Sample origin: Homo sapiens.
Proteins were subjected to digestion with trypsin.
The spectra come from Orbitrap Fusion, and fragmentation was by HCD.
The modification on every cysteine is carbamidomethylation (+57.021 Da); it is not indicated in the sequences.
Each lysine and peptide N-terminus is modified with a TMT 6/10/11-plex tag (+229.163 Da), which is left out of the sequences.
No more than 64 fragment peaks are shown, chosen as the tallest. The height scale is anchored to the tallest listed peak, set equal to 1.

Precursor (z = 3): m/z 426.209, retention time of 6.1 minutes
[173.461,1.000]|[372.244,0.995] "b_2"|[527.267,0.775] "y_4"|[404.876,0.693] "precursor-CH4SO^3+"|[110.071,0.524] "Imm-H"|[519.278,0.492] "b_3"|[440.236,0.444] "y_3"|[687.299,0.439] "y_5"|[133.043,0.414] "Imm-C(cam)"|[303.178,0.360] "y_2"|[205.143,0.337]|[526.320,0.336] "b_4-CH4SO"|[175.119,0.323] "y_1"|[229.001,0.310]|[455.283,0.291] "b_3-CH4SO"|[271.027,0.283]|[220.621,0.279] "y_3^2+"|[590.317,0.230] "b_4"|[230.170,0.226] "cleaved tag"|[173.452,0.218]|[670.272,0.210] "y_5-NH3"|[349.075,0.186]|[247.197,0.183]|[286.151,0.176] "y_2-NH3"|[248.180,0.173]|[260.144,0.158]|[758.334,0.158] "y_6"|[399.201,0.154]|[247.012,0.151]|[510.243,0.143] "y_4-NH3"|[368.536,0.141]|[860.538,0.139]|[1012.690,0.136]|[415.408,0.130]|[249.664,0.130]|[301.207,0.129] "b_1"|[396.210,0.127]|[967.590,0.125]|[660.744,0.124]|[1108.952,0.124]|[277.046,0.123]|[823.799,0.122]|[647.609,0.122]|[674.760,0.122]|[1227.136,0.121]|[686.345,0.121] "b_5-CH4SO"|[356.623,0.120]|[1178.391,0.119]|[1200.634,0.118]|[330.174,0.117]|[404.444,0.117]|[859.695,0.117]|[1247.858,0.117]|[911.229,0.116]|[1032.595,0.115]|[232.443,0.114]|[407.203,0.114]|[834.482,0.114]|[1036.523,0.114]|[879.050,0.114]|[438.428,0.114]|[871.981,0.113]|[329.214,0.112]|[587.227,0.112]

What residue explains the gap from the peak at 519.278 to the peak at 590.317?
The peaks are 71.039 apart, matching alanine (A) with residue mass 71.037.

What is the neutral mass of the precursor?
It comes to 1275.605 Da, via (m/z − 1.00728) × 3.

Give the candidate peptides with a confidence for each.
AAM[Oxidation]ACSHQR [99%]

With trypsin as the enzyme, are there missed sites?
No missed sites.

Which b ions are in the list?
b1, b2, b3 and b4.

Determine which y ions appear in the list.
y1, y2, y3, y4, y5 and y6.